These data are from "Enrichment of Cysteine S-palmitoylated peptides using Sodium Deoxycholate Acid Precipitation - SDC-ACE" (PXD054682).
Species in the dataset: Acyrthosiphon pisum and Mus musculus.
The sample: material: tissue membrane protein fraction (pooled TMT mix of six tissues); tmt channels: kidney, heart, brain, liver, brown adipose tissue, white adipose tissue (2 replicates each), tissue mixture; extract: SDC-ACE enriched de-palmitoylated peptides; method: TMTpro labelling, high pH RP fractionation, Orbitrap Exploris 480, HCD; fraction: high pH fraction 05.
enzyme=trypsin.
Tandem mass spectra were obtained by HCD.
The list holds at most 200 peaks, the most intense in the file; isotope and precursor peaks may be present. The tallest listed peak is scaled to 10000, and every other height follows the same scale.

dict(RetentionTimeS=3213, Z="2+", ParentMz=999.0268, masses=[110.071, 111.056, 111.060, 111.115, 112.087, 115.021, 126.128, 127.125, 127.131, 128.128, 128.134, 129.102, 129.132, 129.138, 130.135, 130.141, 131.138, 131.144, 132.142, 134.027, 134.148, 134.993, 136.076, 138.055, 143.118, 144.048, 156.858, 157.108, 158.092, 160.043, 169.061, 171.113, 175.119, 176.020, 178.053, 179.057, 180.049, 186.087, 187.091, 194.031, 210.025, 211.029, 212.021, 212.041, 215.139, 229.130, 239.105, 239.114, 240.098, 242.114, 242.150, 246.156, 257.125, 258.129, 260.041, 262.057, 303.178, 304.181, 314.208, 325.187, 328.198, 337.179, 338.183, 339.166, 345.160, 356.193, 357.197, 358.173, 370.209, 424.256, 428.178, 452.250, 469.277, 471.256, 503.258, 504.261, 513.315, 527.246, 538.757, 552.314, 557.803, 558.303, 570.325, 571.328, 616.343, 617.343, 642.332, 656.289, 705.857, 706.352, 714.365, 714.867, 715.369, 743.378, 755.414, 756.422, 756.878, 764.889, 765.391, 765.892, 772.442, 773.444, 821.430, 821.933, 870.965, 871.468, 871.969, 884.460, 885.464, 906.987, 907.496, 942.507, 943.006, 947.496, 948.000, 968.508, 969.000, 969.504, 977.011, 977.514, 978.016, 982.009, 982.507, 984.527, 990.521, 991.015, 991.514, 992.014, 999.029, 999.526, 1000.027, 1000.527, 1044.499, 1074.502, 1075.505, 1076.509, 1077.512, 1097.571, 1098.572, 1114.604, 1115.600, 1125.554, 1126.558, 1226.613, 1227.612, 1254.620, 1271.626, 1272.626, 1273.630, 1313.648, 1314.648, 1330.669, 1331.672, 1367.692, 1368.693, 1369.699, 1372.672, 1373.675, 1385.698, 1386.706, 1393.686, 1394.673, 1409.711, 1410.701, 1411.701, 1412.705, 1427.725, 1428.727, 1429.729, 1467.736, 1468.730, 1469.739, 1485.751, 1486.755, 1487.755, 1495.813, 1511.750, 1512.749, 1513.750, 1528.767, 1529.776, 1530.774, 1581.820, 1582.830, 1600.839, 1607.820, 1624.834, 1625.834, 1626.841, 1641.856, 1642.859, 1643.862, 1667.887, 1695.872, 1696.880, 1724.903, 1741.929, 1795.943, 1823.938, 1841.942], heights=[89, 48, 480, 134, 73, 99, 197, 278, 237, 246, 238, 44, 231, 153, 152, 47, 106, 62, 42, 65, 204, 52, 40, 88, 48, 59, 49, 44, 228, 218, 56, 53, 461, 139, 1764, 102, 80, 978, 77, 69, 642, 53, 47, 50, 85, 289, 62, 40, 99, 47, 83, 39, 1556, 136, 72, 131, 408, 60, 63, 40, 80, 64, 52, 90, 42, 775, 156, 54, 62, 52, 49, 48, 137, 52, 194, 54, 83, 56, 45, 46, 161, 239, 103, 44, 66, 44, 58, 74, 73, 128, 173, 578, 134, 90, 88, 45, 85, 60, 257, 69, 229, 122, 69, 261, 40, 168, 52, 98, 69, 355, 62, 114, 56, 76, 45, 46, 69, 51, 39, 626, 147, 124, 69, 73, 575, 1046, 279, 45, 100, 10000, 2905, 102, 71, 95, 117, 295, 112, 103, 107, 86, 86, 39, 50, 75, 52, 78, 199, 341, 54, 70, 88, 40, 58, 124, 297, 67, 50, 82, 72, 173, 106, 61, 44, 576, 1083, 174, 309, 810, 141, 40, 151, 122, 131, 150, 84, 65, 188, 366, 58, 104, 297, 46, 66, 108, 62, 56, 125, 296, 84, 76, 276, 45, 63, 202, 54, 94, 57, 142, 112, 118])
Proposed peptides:
* NAAVLTPSENVEIRAEGAR 0.99
PTMs: none; Intensity explained: 28%; From protein: Obscurin (Obscn, A2AAJ9); Location: 2456-2474; Organism: Mus musculus; Observed mass: 1996.039 Da; Order not fixed by the main ion series: N1-A2, S8-E9, N10-E12, I13-R14, A15-E16
Explained peaks: 112.087 Imm-R-NH3, 126.128 reporter, 127.125 reporter, 127.131 reporter, 128.128 reporter, 128.134 reporter, 129.132 reporter, 129.138 reporter, 130.135 reporter, 130.141 reporter, 131.138 reporter, 131.144 reporter, 132.142 reporter, 134.148 reporter, 157.108 y1-H2O, 158.092 a2, 169.061 b2-NH3, 175.119 y1, 186.087 b2, 187.091 b2 13C, 229.130 a3, 239.114 b3-H2O, 240.098 b3-NH3, 242.150 int. AAV, 246.156 y2, 257.125 b3, 258.129 b3 13C, 303.178 y3, 304.181 y3 13C, 314.208 int. VLT, 328.198 a4, 339.166 b4-NH3, 356.193 b4, 357.197 b4 13C, 428.178 int. PSEN, 452.250 b5-NH3, 469.277 b5, 503.258 y5, 504.261 y5 13C, 527.246 int. PSENV, 552.314 b6-H2O, 557.803 y10^2, 570.325 b6, 571.328 b6 13C, 642.332 y6-NH3, 656.289 int. PSENVE, 705.857 y13-NH3^2, 714.365 y13^2, 755.414 y7-NH3, 756.422 y7-NH3 13C, 764.889 y14^2, 772.442 y7, 773.444 y7 13C, 821.430 y15^2, 870.965 y16^2, 884.460 y8-NH3, 885.464 y8-NH3 13C, 999.029 parent^2, 1097.571 y10-NH3, 1098.572 y10-NH3 13C, 1114.604 y10, 1115.600 y10 13C, 1226.613 y11-NH3, 1227.612 y11-NH3 13C, 1313.648 y12-NH3, 1314.648 y12-NH3 13C, 1330.669 y12, 1331.672 y12 13C, 1409.711 y13-H2O, 1410.701 y13-NH3, 1427.725 y13, 1511.750 y14-NH3, 1528.767 y14, 1624.834 y15-NH3, 1641.856 y15